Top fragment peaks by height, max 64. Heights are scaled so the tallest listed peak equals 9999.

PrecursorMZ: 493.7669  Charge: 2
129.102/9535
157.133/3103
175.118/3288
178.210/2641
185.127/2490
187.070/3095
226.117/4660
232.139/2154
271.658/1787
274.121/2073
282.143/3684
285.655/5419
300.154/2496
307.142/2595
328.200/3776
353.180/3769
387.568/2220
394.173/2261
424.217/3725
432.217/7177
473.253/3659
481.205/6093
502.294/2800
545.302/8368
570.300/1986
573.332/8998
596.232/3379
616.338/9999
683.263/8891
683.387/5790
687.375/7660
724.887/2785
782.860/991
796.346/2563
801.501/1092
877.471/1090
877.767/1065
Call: EGLAALAEGR
Certainty: 99%
Modified residues: none; Chemical formula: C41H71N13O15; Calculated mass: 985.5193 Da; Bond coverage: 7 of 9; Taxon: Mycolicibacterium smegmatis; Neutral mass: 985.519 Da
Marked peaks:
y1: 175.118
b2: 187.070
y2: 232.139
b3-H2O: 282.143
b3: 300.154
b4-H2O: 353.180
b5-H2O: 424.217
y4: 432.217
y5: 545.302
y6: 616.338
y7: 687.375
Likely also present: C[Carbamidomethyl]LKAPILSDSSC[Carbamidomethyl]K/3 at m/z 493.58, with b2 274.121, y2 307.142, y3 394.173, b4 473.253, y4 481.205, b5 570.300, y5 596.232, y6 683.263, b6 683.387, y7 796.346

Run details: Source species: Mycolicibacterium smegmatis. Experimental condition: material: cells; genotype: CarD-FLAG; treatment: anhydrotetracycline induction; dose: 1 ng/mL anhydrotetracycline; time: stationary phase (24 h); medium: Middlebrook 7H9 with 0.2% glycerol and 0.05% Tween 80; extract: anti-FLAG immunoprecipitation eluate. The enzyme used for digestion was trypsin. Which instrument and fragmentation? Orbitrap Fusion Lumos and HCD.